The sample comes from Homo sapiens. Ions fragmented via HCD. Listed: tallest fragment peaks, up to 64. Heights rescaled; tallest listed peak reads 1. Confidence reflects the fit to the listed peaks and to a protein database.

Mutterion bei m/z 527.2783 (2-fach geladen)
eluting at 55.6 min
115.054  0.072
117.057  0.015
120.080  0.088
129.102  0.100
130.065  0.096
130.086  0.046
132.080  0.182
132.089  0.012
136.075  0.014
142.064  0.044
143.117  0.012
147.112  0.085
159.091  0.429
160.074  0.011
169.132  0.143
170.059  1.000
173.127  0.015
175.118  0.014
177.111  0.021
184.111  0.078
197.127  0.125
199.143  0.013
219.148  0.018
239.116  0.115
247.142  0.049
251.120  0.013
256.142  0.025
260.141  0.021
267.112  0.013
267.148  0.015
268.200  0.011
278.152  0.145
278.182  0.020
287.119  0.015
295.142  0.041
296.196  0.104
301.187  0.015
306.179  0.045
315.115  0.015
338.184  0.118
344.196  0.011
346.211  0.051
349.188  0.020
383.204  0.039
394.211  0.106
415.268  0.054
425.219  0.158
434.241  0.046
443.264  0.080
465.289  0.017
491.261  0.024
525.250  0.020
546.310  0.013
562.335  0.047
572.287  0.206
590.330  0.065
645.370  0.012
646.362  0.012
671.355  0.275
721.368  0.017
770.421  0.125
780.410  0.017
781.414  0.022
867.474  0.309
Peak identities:
147.11 → y1+
278.15 → y2+
425.22 → y3+
572.29 → y4+
671.36 → y5+
770.42 → y6+
867.47 → y7+
434.24 → y7++
383.20 → b3+
129.10 → y1-H2O+
130.09 → y1-NH3+
260.14 → y2-H2O+
256.14 → a2+
296.20 → int. PVV
346.21 → int. VVF
394.21 → int. VFF
443.26 → int. PVVF
525.25 → int. VFFM
590.33 → int. PVVFF
721.37 → int. PVVFFM
120.08 → imm. F
159.09 → imm. W
Peptide: WPVVFFMK
Certainty: 99%
Alternative assignments: none in contention
Modified residues: none
Elemental formula: C55H76N10O9S
Calculated monoisotopic mass: 1052.5517 Da
Precursor mass error: -9.2 ppm
Observed mass: 1052.542 Da